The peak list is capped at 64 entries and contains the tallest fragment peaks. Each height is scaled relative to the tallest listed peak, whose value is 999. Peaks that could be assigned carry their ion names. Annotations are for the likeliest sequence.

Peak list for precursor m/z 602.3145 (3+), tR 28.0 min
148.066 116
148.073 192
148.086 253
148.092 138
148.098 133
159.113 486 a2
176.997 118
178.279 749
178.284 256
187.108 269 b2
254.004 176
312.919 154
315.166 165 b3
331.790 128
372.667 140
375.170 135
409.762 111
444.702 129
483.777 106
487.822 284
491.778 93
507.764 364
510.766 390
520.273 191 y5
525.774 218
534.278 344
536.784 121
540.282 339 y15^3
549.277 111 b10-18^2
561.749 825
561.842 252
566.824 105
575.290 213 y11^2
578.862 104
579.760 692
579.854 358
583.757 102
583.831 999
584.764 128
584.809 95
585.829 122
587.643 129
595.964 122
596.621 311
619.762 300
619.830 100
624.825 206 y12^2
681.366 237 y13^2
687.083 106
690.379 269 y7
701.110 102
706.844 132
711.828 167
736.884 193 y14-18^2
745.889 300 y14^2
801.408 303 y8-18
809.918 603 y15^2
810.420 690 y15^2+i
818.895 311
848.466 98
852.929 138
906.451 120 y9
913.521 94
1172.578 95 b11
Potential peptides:
1) SVQELVDKSEGISQASK - high
Elemental formula: C75H129N21O30; Explained intensity: 31%; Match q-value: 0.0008; Taxon: Bacillus subtilis; Precursor neutral mass: 1803.922 Da

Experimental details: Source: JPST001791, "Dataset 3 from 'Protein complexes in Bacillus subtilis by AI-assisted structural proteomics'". The sample under study is from Bacillus subtilis subsp. subtilis str. 168. Recorded for this sample: strain: 168; material: cells, soluble proteome; treatment: in-cell crosslinking with DSSO; extract: crosslinked peptides enriched by cation exchange and size exclusion chromatography. Protease: trypsin. Mass spectrometer used: Orbitrap Fusion Lumos.